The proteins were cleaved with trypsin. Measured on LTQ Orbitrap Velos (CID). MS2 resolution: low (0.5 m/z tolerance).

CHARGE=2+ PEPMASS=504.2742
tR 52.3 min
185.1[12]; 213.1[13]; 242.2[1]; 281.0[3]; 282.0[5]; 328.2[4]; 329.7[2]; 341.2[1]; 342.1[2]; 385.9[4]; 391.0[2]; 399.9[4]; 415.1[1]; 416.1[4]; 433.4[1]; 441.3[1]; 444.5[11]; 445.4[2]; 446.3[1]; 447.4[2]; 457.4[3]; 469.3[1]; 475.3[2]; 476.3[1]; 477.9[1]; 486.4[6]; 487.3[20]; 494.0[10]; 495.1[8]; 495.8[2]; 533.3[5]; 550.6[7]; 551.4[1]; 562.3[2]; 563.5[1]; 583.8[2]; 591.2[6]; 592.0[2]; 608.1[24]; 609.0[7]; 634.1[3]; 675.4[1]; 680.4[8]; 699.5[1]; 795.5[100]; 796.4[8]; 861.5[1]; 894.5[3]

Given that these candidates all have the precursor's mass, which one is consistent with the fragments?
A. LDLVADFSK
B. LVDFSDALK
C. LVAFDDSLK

Select B (LVDFSDALK). Compare the matched b and y ions: 6 for A, 12 for B and 5 for C.

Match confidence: 99%
What each peak is: a2 = 185.1; b2 = 213.1; b3 = 328.2; b4 = 475.3; y5 = 533.3; b5 = 562.3; y6 = 680.4; y7 = 795.5; y7 isotope = 796.4; b8 = 861.5; y8 = 894.5